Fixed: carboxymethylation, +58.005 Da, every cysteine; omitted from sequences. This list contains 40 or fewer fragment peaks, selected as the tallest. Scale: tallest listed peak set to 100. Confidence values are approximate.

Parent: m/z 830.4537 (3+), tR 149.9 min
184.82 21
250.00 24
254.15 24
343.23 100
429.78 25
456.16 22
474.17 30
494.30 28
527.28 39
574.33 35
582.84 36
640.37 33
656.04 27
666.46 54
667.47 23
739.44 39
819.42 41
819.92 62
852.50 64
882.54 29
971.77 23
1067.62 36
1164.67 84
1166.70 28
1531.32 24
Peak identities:
343.23	y3 +PVK
666.46	y6 +PLL
1067.62	y9 +WNT
1164.67	y10 +P
582.84	y10^2+
819.42	y14^2+
527.28	b5
640.37	b6 +I
852.50	b8 +LV
574.33	y10-17^2+
474.17	internal PCQS
819.92	y14^2+ iso1
Likeliest peptide: LLDQGILVPCQSPWNTPLLPVK (confidence 0.90)
Modified residues: only the fixed ones; Chemical formula: C115H185N27O32S; Calculated monoisotopic mass: 2488.3400 Da; Precursor error: -0.3 ppm; Matched intensity: 65%; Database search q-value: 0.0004; Order not shown by the fragments: L1-G5, L7-V8, P9-S12, W14-T16, P17-L19, P20-K22

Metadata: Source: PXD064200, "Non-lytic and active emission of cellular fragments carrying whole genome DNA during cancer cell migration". Sampled organism(s): Mus musculus. Protease: trypsin. Acquisition instrument: Orbitrap Fusion.